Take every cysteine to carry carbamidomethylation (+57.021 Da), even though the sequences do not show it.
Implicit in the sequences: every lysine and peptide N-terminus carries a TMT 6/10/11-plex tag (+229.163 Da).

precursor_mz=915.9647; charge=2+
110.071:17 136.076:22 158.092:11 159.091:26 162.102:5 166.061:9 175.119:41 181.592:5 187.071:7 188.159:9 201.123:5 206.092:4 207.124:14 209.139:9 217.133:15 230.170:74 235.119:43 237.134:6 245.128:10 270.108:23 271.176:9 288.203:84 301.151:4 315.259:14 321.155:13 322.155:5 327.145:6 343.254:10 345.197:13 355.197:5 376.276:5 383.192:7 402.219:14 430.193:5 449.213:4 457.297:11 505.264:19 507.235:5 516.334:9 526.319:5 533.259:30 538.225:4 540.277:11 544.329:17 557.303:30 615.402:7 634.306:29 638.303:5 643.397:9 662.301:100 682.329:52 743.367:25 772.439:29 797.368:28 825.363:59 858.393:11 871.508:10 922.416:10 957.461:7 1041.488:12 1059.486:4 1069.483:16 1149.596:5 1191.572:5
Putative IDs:
- INSVEVYDGTWYR	confident
Formula: C81[13C]4H124N19[15N]O25 | Monoisotopic mass: 1829.9151 Da | Precursor mass error: -0.1 ppm | Backbone bonds with an ion: 8 of 12 | Measured neutral mass: 1829.915 Da | Residues the ladder does not order: Y7-D8, G9-Y12
Identified fragments: 175.119: y1 | 682.329: y5 | 1059.486: y8 | 343.254: b1 | 457.297: b2 | 544.329: b3 | 643.397: b4 | 772.439: b5 | 871.508: b6 | 1149.596: b8 | 158.092: y1-NH3 | 321.155: y2-NH3 | 507.235: y3-NH3 | 526.319: b3-H2O | 315.259: a1 | 516.334: a3 | 615.402: a4 | 301.151: NSV internal | 430.193: NSVE internal | 136.076: immonium Y | 159.091: immonium W | 230.170: intact tag
Apparently also in the isolation window: DGMEYPFIGEGEPHVDGEPGDLR, 3+, precursor 915.76. Ions: 288.203: y2 | 402.219: b2 | 533.259: b3 | 557.303: y5 | 662.301: b4 | 743.367: y7 | 825.363: b5 | 858.393: y8 | 922.416: b6 | 957.461: y9 | 1069.483: b7 | 1191.572: y11

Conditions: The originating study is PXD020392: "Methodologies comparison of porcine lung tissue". The sample derives from Sus scrofa domesticus. Conditions of this sample: material: lung tissue; tmt mix: control and hydrogen sulfide inhalation lung samples; fraction: fraction 4. Protein cleavage by trypsin. MS instrument: Orbitrap Fusion Lumos | fragmentation: HCD.